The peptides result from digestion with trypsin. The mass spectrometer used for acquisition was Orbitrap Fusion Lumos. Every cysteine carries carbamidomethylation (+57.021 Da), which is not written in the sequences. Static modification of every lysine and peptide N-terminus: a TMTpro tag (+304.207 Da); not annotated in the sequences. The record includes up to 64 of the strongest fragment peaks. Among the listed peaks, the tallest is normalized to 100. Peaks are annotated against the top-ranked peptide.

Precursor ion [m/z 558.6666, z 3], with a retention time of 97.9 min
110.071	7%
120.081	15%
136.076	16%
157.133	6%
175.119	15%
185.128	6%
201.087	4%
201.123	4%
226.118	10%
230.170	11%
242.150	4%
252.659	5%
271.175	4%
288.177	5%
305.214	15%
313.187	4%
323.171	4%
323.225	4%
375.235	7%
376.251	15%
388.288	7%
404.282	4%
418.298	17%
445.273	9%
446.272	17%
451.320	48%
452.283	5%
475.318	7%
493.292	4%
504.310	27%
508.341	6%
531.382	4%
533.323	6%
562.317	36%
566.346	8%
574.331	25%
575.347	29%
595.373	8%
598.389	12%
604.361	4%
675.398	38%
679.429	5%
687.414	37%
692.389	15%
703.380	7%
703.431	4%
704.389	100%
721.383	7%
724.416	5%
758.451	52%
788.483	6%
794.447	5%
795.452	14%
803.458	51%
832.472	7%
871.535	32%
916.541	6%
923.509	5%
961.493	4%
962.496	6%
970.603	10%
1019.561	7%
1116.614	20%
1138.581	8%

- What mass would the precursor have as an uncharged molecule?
  In daltons, 1672.978, from (m/z − 1.00728) × 3.

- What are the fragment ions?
  int(LA-CO): 157.133
y1: 175.119
int(LA): 185.128
int(AE): 201.087
int(SL): 201.123
int(LQ): 242.150
y2-NH3: 271.175
intact tag: 305.214
int(ALQ): 313.187
y3: 375.235
b1: 376.251
y4: 446.272
b2: 504.310
y5: 574.331
b3: 575.347
y6: 687.414
b4: 704.389
y7: 758.451
b5: 803.458
y8: 871.535
b6: 916.541
y9: 970.603

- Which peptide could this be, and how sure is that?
  AQAEVLALQASLR (almost certain, 99%)